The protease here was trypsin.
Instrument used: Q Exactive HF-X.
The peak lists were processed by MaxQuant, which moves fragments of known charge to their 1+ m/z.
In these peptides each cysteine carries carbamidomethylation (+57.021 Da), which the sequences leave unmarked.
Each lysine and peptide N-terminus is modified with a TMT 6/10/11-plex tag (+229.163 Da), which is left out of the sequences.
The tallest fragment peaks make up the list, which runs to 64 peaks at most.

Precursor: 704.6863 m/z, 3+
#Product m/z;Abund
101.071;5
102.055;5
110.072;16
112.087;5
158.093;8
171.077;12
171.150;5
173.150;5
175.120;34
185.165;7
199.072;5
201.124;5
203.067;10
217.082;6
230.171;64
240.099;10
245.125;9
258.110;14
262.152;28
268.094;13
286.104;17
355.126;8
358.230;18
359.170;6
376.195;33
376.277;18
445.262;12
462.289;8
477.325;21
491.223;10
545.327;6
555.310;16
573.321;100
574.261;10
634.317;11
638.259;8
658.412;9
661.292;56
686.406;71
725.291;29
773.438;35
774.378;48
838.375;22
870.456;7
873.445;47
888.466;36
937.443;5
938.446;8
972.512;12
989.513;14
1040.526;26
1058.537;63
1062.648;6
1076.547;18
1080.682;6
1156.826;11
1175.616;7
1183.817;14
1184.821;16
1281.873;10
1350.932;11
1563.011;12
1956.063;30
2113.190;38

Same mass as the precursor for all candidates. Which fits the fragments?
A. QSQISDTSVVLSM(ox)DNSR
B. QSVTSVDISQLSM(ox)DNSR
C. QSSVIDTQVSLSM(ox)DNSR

Answer A: QSQISDTSVVLSM(ox)DNSR.

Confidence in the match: 99%
Assigned peaks: Imm-Q at 101.071, Imm-R-NH3 at 112.087, y1-NH3 at 158.093, y1 at 175.120, int(DT-H2O) at 199.072, int(IS) at 201.124, int(SD) at 203.067, int(DT) at 217.082, cleaved tag at 230.171, y2-NH3 at 245.125, y2 at 262.152, b1 at 358.230, y3-NH3 at 359.170, y3 at 376.195, b2 at 445.262, y4 at 491.223, a3 at 545.327, b3-H2O at 555.310, b3 at 573.321, y5-CH4SO at 574.261, y5 at 638.259, a4 at 658.412, y6-CH4SO at 661.292, b4 at 686.406, y6 at 725.291, b5 at 773.438, y7-CH4SO at 774.378, y7 at 838.375, b6-H2O at 870.456, y8-CH4SO at 873.445, b6 at 888.466, y8 at 937.443, y9-CH4SO at 972.512, b7 at 989.513, b8-H2O at 1058.537, b8 at 1076.547, b9 at 1175.616